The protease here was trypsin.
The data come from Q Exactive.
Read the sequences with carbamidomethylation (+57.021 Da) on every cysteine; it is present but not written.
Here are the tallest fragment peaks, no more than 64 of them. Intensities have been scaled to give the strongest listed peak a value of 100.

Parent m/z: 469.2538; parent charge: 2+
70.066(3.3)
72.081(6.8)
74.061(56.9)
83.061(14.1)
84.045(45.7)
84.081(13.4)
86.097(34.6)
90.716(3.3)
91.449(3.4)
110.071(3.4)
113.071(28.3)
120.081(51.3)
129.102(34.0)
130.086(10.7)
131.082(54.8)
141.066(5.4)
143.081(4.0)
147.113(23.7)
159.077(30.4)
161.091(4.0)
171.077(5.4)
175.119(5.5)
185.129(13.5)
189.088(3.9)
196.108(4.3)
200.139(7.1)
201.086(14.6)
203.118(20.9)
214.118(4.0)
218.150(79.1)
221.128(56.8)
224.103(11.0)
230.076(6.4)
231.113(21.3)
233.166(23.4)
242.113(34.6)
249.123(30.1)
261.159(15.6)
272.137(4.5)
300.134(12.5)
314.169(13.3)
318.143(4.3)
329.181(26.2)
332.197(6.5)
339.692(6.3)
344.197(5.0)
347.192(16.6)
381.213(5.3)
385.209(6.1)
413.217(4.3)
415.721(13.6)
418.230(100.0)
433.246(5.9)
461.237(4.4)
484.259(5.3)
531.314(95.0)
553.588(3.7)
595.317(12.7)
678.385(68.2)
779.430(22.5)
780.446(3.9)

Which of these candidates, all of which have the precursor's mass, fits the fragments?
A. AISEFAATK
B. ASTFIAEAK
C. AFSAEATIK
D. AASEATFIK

B.

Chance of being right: 99%
Labelled peaks: 418.230 [y4+], 531.314 [y5+], 218.150 [y2+], 678.385 [y6+], 74.061 [Imm-T], 221.128 [TF-CO internal], 131.082 [a2+], 120.081 [Imm-F], 84.045 [Imm-E-H2O], 242.113 [b3-H2O+], 86.097 [Imm-L/I], 129.102 [y1-H2O+], 159.077 [b2+], 249.123 [TF internal], 329.181 [y3-H2O+], 147.113 [y1+], 233.166 [FI-CO internal], 779.430 [y7+], 231.113 [TF-H2O internal], 347.192 [y3+], 261.159 [FI internal], 201.086 [AE internal], 185.129 [IA internal], 84.081 [Imm-K-NH3], 314.169 [IAE internal], 130.086 [y1-NH3+], 200.139 [y2-H2O+], 332.197 [FIA internal], 339.692 [y6++], 385.209 [IAEA internal], 433.246 [TFIA internal], 171.077 [ST-H2O internal], 141.066 [b2-H2O+], 381.213 [y7-H2O++], 461.237 [FIAE internal], 161.091 [ST-CO internal], 189.088 [ST internal]